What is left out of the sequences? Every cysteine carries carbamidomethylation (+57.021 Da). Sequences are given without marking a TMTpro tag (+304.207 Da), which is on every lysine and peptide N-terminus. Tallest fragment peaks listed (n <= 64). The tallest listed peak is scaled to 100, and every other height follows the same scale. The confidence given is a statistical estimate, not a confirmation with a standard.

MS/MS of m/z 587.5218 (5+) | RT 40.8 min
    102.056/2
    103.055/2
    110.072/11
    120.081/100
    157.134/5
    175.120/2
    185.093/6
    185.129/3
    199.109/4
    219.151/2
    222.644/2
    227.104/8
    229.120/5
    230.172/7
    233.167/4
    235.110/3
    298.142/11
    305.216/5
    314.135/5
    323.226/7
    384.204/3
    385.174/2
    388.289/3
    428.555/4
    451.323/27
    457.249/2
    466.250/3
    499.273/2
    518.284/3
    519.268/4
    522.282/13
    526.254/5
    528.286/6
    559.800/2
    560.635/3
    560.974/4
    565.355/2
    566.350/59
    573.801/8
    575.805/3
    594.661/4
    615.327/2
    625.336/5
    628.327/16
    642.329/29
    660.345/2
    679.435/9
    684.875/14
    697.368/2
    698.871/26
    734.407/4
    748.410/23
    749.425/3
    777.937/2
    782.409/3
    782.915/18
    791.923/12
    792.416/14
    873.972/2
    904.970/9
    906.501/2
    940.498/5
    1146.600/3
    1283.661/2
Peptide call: FVHSENQHLVSPEALDFLDK
Certainty: 99%
Elemental formula: C121[13C]14H207N29[15N]4O39 | Precursor mass error: +5.0 ppm | Intensity explained: 75% | Cleavages seen: 11 of 19 | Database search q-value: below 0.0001 | From protein: Casein kinase II subunit alpha (Csnk2a1, Q60737) | Residues: 284-303 | Species: Mus musculus | Order not fixed by the main ion series: F1-Q7, L15-F17
Peak annotations:
immonium E 102.06
immonium H 110.07
immonium F 120.08
internal AL-CO 157.13
internal SP 185.09
internal AL 185.13
internal PE-CO 199.11
internal PE 227.10
internal LD 229.12
internal PEA 298.14
intact tag 305.22
internal SPE 314.14
internal SPEA 385.17
b8^3 428.56
y1 451.32
b9^3 466.25
b10^3 499.27
internal PEALD 526.25
b11^3 528.29
b12^3 560.64
b12^3 iso1 560.97
y2 566.35
b7^2 573.80
b8^2 642.33
y3 679.44
b9^2 698.87
b10^2 748.41
b11-H2O^2 782.92
b11^2 791.92
b13^2 904.97
b14^2 940.50
b7 1146.60
b8 1283.66

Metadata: The sample material stems from Mus musculus. Experimental condition: material: medial prefrontal cortex. Protease for the digest: trypsin. Data acquired on Orbitrap Fusion Lumos.